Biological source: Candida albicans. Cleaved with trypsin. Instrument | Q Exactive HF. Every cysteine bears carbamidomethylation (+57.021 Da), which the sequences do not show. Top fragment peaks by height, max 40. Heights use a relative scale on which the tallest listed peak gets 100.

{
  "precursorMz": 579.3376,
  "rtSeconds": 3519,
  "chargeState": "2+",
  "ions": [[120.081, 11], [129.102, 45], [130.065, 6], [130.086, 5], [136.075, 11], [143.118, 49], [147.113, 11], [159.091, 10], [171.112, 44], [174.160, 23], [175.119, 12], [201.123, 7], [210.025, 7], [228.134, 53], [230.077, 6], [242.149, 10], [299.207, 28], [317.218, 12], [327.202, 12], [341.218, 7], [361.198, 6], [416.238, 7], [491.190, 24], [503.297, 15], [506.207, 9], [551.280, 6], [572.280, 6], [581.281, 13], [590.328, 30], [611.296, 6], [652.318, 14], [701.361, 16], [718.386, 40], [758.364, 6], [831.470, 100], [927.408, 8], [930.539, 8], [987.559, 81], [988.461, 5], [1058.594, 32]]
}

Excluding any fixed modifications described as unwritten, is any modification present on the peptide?
Modifications to report: none.

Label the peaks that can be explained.
ion	m/z
y1	147.113
y3	317.218
y4	503.297
y5	590.328
y6	718.386
y7	831.470
y7(2+)	416.238
y8	930.539
y9	987.559
y10	1058.594
b2	171.112
b3	228.134
b4	327.202
y1-H2O	129.102
y1-NH3	130.086
y3-H2O	299.207
y6-NH3	701.361
a2	143.118
LQ internal	242.149
VLQ internal	341.218
Imm-W	159.091

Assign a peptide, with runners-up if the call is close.
VAGVLQSWGIK
Match confidence: near certain
Other contenders: none found

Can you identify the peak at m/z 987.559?
The signal at m/z 987.559 is annotated y9: the last 9 residues (GVLQSWGIK), charge 1+.

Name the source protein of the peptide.
Acetyl-coenzyme A synthetase 2 (ACS2, Q8NJN3), residues 136 to 146.

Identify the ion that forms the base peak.
The annotation at m/z 831.470 is y7, which stands for the last 7 residues (LQSWGIK), charge 1+.

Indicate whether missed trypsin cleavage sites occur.
None were missed.